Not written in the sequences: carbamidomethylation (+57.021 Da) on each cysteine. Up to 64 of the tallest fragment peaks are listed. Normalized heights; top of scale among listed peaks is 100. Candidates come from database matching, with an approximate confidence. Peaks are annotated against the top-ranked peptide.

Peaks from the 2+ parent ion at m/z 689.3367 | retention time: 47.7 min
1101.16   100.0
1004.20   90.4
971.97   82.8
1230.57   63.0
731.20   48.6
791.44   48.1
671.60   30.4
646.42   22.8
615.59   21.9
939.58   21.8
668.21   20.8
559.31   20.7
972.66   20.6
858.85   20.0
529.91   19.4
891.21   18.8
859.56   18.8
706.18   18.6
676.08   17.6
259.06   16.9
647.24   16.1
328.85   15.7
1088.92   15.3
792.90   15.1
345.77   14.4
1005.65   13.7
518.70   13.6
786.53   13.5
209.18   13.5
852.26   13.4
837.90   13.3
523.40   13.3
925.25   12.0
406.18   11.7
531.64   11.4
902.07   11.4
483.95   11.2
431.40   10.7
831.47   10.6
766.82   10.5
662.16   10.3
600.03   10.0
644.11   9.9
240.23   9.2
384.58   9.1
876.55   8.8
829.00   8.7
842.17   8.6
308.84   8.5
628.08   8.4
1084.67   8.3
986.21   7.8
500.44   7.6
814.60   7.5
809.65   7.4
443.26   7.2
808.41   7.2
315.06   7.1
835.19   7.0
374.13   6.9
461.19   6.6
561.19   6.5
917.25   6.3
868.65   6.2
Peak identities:
406.18 y3
1004.20 y8
374.13 b3
731.20 b6
859.56 b7
972.66 b8
1230.57 b10
259.06 y2-H2O
986.21 y8-H2O
209.18 b2-H2O
443.26 a4
Peptide matches: {"LLFPEMQLEEE": 0.99}
PTMs: none; Explained intensity: 26%; Bond coverage: 5 of 10; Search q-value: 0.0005; Neutral mass: 1376.659 Da; Order taken from the database: L1-F3, P4-M6

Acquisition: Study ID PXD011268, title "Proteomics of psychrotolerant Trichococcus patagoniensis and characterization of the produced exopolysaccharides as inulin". The sample originates from Trichococcus patagoniensis. Recorded for this sample: strain: DSM 18806T; material: cells; treatment: growth at 30 °C; extract: French press lysate, in-gel tryptic digest; fraction: gel slice a. For digestion, trypsin was used. Instrument: LTQ Orbitrap (fragmentation by CID). Low-resolution MS/MS; allow 0.5 m/z on fragment masses.